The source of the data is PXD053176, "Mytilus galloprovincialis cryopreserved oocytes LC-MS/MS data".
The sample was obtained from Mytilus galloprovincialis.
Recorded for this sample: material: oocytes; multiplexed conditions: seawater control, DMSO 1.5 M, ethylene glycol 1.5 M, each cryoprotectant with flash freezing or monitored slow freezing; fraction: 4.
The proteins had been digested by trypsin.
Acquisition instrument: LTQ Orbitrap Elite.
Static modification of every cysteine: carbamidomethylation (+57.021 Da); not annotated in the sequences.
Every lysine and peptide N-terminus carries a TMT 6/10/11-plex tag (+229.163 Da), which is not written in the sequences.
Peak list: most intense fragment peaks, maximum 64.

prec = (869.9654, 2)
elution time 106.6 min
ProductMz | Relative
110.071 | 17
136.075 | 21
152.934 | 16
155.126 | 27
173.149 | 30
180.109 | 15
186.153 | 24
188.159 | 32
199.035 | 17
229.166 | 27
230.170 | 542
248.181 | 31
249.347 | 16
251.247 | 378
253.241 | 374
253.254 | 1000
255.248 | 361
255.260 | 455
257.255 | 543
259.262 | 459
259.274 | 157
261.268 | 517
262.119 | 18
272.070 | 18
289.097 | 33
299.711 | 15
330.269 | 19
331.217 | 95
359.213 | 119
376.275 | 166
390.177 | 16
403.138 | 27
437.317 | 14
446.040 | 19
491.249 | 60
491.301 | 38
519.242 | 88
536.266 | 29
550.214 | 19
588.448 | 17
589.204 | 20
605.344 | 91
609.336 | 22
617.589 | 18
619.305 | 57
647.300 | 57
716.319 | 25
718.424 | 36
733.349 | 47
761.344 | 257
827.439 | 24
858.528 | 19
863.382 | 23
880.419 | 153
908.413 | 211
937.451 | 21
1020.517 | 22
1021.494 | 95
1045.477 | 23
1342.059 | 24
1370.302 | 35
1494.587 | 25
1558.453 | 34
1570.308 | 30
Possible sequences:
1. ECQNFIINDK (0.99)
Modified residues: only the fixed ones
Theoretical neutral mass: 1737.9126 Da
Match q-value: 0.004
From protein: Eukaryotic translation initiation factor 3 subunit C (MGAL_10B020145, A0A8B6D4L3)
Species: Mytilus galloprovincialis
Specificity: one end was not made by the enzyme
Order taken from the database: none
Fragment assignments:
  376.275 y1
  491.301 y2
  605.344 y3
  718.424 y4
  359.213 b1
  519.242 b2
  647.300 b3
  761.344 b4
  908.413 b5
  1021.494 b6
  331.217 a1
  491.249 a2
  619.305 a3
  733.349 a4
  880.419 a5
  230.170 whole tag